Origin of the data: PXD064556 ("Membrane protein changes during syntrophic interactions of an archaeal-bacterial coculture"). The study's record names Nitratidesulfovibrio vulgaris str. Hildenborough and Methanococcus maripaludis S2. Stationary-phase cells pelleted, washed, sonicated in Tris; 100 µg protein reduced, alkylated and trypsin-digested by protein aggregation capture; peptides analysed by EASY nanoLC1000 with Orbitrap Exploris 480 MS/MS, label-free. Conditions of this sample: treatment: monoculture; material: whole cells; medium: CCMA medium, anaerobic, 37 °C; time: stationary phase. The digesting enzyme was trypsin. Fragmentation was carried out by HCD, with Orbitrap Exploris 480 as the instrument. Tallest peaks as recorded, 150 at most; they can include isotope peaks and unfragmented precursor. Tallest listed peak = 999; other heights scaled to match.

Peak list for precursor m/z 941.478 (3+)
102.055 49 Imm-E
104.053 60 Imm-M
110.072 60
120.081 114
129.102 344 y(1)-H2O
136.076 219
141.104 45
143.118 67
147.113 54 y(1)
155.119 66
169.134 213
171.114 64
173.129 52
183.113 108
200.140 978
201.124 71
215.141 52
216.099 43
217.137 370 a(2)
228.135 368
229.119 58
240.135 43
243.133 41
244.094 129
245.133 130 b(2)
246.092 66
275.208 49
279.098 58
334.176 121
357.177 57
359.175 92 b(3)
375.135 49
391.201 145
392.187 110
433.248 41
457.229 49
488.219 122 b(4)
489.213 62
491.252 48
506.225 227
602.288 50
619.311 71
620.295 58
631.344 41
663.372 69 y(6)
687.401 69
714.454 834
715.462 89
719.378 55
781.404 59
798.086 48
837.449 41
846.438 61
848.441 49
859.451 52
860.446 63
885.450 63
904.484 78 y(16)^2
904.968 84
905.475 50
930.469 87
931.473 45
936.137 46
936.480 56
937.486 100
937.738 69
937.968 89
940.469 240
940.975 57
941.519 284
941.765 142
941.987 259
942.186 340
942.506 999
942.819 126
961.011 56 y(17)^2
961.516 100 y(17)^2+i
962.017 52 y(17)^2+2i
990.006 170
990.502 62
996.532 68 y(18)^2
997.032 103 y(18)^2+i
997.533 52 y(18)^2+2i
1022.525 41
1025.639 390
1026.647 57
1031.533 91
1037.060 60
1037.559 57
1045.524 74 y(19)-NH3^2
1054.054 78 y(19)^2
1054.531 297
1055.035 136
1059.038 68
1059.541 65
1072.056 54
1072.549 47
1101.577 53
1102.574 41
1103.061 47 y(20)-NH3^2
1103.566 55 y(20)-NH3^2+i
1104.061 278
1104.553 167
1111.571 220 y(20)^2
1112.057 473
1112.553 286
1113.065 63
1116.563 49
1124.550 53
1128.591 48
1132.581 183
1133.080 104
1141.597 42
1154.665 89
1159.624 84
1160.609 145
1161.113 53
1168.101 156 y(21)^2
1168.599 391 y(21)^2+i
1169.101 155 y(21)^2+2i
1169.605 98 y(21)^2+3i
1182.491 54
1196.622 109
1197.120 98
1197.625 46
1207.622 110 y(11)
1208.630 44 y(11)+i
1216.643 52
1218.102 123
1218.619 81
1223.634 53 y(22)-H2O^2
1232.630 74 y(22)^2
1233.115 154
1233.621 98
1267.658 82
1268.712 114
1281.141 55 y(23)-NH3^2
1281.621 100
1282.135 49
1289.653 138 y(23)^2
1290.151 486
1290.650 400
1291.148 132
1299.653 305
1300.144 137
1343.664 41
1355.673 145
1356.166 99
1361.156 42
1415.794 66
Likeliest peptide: IMNEIDDAIEEITKSSEQISKDVSK [90%]
Modified residues: none
Intensity explained: 19%
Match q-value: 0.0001
Protein match: Methyl-accepting chemotaxis protein (MCP) (MMP0929, Q6LYQ9)
Location: 451-475
Further peaks fit a co-eluting peptide: AVYVKFEISQELEEKTAEVVANAEK, 3+, precursor 942.16. Ions: b(2) 171.11, b(3) 334.18, b(4) 433.25, y(6) 631.34, y(8) 859.45